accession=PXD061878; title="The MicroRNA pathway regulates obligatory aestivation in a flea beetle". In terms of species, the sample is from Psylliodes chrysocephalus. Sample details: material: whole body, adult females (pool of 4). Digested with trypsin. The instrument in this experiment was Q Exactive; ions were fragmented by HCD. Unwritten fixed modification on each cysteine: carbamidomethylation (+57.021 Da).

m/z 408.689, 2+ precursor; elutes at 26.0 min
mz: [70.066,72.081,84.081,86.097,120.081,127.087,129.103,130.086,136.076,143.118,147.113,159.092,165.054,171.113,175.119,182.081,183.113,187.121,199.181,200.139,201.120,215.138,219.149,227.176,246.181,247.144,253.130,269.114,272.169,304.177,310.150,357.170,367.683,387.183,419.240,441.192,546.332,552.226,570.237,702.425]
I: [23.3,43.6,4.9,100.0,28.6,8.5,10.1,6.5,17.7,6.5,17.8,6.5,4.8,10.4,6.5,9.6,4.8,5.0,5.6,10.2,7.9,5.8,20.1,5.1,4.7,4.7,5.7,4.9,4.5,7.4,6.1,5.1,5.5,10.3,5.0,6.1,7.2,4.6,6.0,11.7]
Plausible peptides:
1. VFEMGPH | 60%
Measured neutral mass: 815.363 Da
Explained peaks:
70.066: imm(P)
72.081: imm(V)
120.081: imm(F)
219.149: a2+
247.144: b2+
253.130: y2+
310.150: y3+
441.192: y4+
552.226: y5-H2O+
570.237: y5+